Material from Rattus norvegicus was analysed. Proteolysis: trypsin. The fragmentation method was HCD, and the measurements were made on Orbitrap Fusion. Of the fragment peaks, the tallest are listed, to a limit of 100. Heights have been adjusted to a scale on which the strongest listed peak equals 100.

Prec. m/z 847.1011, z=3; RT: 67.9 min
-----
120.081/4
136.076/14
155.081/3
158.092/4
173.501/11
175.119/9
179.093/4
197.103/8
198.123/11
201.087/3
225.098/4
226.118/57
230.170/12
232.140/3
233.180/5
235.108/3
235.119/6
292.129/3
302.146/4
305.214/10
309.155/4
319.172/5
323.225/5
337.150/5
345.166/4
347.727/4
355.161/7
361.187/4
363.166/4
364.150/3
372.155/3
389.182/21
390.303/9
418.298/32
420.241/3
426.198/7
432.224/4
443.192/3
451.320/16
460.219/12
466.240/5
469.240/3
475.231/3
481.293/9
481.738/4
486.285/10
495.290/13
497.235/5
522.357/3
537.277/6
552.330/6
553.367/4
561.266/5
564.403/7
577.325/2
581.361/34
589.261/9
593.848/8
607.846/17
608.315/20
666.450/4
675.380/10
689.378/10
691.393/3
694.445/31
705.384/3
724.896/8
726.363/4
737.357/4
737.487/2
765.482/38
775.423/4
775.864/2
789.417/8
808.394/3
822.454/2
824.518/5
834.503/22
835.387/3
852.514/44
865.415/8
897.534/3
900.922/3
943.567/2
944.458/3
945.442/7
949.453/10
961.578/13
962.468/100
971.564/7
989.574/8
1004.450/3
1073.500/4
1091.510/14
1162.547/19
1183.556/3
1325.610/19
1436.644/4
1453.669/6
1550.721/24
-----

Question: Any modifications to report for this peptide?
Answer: Yes, this peptide has a TMTpro tag on the N-terminus.

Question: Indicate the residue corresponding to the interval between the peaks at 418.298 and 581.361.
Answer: Measured gap 163.063 versus residue mass 163.063: a match to tyrosine (Y).

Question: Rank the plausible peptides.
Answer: [TMTpro]-LYLASHPQYAEPGAEAAFSGR - 0.99

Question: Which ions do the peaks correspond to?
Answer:
120.081: imm F
136.076: imm Y
155.081: int PG
158.092: y1-NH3
175.119: y1
197.103: int SH-CO
198.123: int PQ-CO
201.087: int AE
225.098: int SH
226.118: int PQ
232.140: y2
235.108: int YA
235.119: int HP
292.129: int QY
302.146: y3-NH3
305.214: cleaved tag
319.172: y3
355.161: int AEPG
363.166: int QYA
364.150: int YAE
389.182: int PQY
390.303: a1
418.298: b1
426.198: int PGAEA
460.219: int PQYA
466.240: y4
481.738: y10++
486.285: b6-H2O++
495.290: b6++
497.235: int PGAEAA
537.277: y5
553.367: a2
581.361: b2
589.261: int PQYAE
607.846: b8++
608.315: y6
666.450: a3
689.378: b9++
694.445: b3
724.896: b10++
737.357: y7
737.487: a4
765.482: b4
775.864: y15++
789.417: b11++
808.394: y8
824.518: a5
834.503: b5-H2O
835.387: y16-H2O++
852.514: b5
865.415: y9
944.458: y10-H2O
945.442: y10-NH3
961.578: a6
962.468: y10
971.564: b6-H2O
989.574: b6
1073.500: y11-H2O
1091.510: y11
1162.547: y12
1325.610: y13
1436.644: y14-NH3
1453.669: y14
1550.721: y15